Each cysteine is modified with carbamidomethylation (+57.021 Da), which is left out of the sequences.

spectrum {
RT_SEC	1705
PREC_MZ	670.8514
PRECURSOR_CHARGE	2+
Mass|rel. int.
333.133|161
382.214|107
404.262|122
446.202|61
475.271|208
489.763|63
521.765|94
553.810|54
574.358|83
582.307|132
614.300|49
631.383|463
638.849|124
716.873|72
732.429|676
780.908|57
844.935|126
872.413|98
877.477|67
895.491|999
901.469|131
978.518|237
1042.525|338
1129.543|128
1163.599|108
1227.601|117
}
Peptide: LGGAM(ox)YTGVAGTVK
Conf.: 0.90
Mass error: +5.7 ppm
Backbone bonds with an ion: 6 of 13
Observed mass: 1339.688 Da
Stretches of unproven order: G2-A4, V9-K14
Marked peaks: b5 446.202, y10 2+ 521.765, y6 574.358, y13-CH4SO 2+ 582.307, y13 2+ 614.300, y7 631.383, prec-CH4SO 2+ 638.849, y8 732.429, y9-H2O 877.477, y9 895.491, y10 1042.525, y13-CH4SO 1163.599, y13 1227.601

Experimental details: Organism of origin: Arabidopsis thaliana. Experimental condition: strain: Col-0; time: 2.5 weeks growth; medium: soil, 16 hour photoperiod. The protease here was trypsin. Run on Q Exactive.